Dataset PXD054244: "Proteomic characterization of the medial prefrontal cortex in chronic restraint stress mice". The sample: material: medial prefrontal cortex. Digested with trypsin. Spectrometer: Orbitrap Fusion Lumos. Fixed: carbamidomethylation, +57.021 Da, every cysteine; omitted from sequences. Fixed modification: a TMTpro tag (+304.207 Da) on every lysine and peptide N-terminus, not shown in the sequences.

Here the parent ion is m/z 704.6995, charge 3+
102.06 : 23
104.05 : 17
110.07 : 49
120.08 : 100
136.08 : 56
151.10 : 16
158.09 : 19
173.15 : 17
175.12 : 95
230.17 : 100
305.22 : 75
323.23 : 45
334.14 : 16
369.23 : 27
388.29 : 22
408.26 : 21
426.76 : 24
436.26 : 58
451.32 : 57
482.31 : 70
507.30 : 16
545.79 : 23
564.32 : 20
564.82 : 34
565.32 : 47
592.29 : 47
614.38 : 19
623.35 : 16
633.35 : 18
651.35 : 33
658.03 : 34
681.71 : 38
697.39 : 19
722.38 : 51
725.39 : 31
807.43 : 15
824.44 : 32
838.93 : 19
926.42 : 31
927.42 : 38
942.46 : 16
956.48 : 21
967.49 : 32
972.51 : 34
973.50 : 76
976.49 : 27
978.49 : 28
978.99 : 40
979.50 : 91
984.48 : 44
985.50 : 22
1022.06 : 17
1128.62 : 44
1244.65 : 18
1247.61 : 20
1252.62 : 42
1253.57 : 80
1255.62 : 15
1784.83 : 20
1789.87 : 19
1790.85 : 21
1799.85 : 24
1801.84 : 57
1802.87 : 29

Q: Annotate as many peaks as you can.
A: y(1) = 175.12; y(4)²⁺ = 426.76; y(6) = 1128.62; y(6)²⁺ = 564.82; y(12)²⁺ = 838.93; b(1) = 436.26; b(2) = 507.30; b(3) = 564.32; b(4) = 651.35; b(5) = 722.38; b(7) = 984.48; y(1)-NH3 = 158.09; b(4)-H2O = 633.35; a(1) = 408.26; a(4) = 623.35; a(7) = 956.48; internal-AFD = 334.14; imm. E = 102.06; imm. M = 104.05; imm. F = 120.08; cleaved tag = 305.22; y(6)²⁺ iso1 = 565.32

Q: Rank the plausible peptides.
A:
1) MAGSAFDFENMKR: 90%

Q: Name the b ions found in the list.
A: b1, b2, b3, b4, b5 and b7.

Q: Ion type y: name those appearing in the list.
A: y1, y4, y6 and y12.